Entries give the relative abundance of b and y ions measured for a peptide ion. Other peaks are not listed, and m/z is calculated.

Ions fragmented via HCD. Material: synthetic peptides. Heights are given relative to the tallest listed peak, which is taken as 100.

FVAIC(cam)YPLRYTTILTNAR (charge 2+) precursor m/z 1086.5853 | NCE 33
175.119 50 y1
246.156 22 y2
247.144 60 b2
318.181 100 b3
360.199 7 y3
431.265 12 b4
461.247 14 y4
574.331 15 y5
709.909 29 y12²⁺
743.382 8 b12²⁺
788.462 10 y7
791.441 20 y13²⁺
889.510 11 y8
927.998 8 y15²⁺
963.517 7 y16²⁺
964.011 8 b16²⁺
1052.573 36 y9
1120.597 16 b9
1485.756 7 b12
1598.840 17 b13
1711.924 13 b14

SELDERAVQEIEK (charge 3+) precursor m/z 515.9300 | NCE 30
147.113 11 y1
217.082 33 b2
276.155 7 y2
330.166 2 b3
389.239 4 y3
401.190 1 b7²⁺
486.777 4 y8²⁺
518.282 3 y4
551.299 42 y9²⁺
608.812 35 y10²⁺
646.341 4 y5
665.354 100 y11²⁺
700.339 1 b12²⁺
729.875 10 y12²⁺
745.409 1 y6
801.374 1 b7
816.446 1 y7
900.442 1 b8
1157.543 1 b10

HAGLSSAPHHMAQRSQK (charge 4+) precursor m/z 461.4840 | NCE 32
147.113 25 y1
209.103 49 b2
266.125 19 b3
379.209 36 b4
407.209 54 y10³⁺
429.714 15 b9²⁺
466.241 17 b5
493.253 72 y8²⁺
498.244 21 b10²⁺
553.273 41 b6
561.783 51 y9²⁺
566.274 27 b16³⁺
569.290 13 y16³⁺
610.309 100 y10²⁺
624.310 33 b7
689.344 25 y12²⁺
732.860 68 y13²⁺
848.441 21 y7
985.500 18 y8

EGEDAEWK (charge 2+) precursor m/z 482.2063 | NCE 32
147.113 58 y1
187.071 18 b2
267.140 2 y4²⁺
316.114 14 b3
333.192 100 y2
462.235 25 y3
533.272 50 y4
648.299 55 y5
777.341 9 y6
834.363 15 y7

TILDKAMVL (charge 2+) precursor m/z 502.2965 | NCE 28
132.102 36 y1
215.139 56 b2
231.170 10 y2
328.223 3 b3
395.231 3 y7²⁺
433.248 1 y4
443.250 2 b4
451.773 2 y8²⁺
561.343 8 y5
642.382 11 b6
676.370 21 y6
773.423 25 b7
789.454 100 y7
872.491 14 b8
902.538 2 y8

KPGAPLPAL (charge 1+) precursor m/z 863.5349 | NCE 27
226.155 7 b2
300.192 67 y3
354.214 28 b4
451.266 6 b5
510.329 32 y5
564.350 100 b6
581.366 7 y6
638.387 15 y7
732.440 21 b8
735.440 36 y8

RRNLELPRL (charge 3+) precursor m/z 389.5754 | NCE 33
132.102 7 y1
157.108 14 b2²⁺
193.132 6 y3²⁺
214.130 15 b3²⁺
270.672 3 b4²⁺
288.203 6 y2
313.210 1 b2
335.193 78 b5²⁺
385.256 100 y3
391.735 49 b6²⁺
427.252 1 b3
440.262 9 b7²⁺
498.340 37 y4
505.809 3 y8²⁺
540.336 1 b4
627.382 29 y5
669.379 4 b5
740.466 6 y6
782.463 2 b6
854.509 4 y7

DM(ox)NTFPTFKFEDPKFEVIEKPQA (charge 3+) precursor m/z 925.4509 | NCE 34
218.114 9 y2
263.070 33 b2
315.166 100 y3
343.198 3 y6²⁺
377.113 13 b3
443.261 22 y4
478.160 24 b4
572.304 12 y5
594.835 5 y10²⁺
643.361 29 y11²⁺
685.388 12 y6
784.456 8 y7
913.499 7 y8
976.512 3 y16²⁺
1060.567 13 y9
1075.562 6 y18²⁺
1285.715 7 y11
1489.630 3 b12

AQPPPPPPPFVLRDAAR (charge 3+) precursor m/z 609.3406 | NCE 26
175.119 1 y1
200.103 31 b2
297.156 4 b3
317.193 4 y3
432.220 1 y4
571.327 2 y10²⁺
619.854 16 y11²⁺
668.380 27 y12²⁺
716.907 100 y13²⁺
765.433 53 y14²⁺
813.959 83 y15²⁺

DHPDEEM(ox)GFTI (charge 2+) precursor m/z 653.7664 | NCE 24
132.102 16 y1
233.150 100 y2
253.093 27 b2
380.218 3 y3
435.650 7 b7²⁺
437.239 1 y4
464.161 18 b8²⁺
465.173 2 b4
537.695 20 b9²⁺
584.275 2 y5
588.219 76 b10²⁺
594.215 4 b5
723.258 9 b6
870.293 21 b7
927.315 41 b8
1054.440 2 y9
1074.383 74 b9
1175.431 14 b10

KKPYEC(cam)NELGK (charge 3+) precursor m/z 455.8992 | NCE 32
129.102 97 b2²⁺
147.113 33 y1
204.134 100 y2
257.197 11 b2
317.218 66 y3
323.682 6 b5²⁺
360.671 7 y6²⁺
403.697 3 b6²⁺
446.261 32 y4
460.718 4 b7²⁺
517.313 5 b4
525.240 9 b8²⁺
555.250 20 y9²⁺
560.304 49 y5
581.782 2 b9²⁺
610.292 10 b10²⁺
619.298 24 y10²⁺
646.356 9 b5
720.334 57 y6
806.387 2 b6
849.377 18 y7
920.429 2 b7
1012.440 12 y8
1049.472 5 b8
1109.493 5 y9

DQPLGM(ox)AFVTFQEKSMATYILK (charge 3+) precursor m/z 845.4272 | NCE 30
147.113 28 y1
244.093 100 b2
260.197 21 y2
341.146 12 b3
373.281 5 y3
454.230 8 b4
536.344 7 y4
729.887 9 y12²⁺
780.411 16 y13²⁺
829.945 6 y14²⁺
903.479 16 y15²⁺
926.502 16 y8
938.997 23 y16²⁺
1012.515 10 y17²⁺
1041.026 78 y18²⁺
1054.597 10 y9
1097.568 26 y19²⁺
1146.094 99 y20²⁺

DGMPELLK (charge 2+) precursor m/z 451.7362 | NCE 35
147.113 16 y1
173.056 11 b2
260.197 14 y2
300.192 20 y5²⁺
304.096 2 b3
373.281 21 y3
502.324 9 y4
599.376 100 y5
730.417 5 y6
787.438 1 y7

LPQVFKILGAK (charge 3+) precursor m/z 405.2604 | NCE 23
147.113 1 y1
211.144 2 b2
218.150 1 y2
251.173 1 y5²⁺
275.171 3 y3
315.221 1 y6²⁺
339.203 1 b3
357.221 1 b6²⁺
388.255 5 y4
388.755 1 y7²⁺
413.763 1 b7²⁺
438.289 2 y8²⁺
470.305 1 b8²⁺
501.340 3 y5
502.319 9 y9²⁺
534.334 1 b10²⁺
550.845 100 y10²⁺
585.340 1 b5
629.434 1 y6
713.434 2 b6
776.503 3 y7
826.519 1 b7
875.571 5 y8
1003.630 1 y9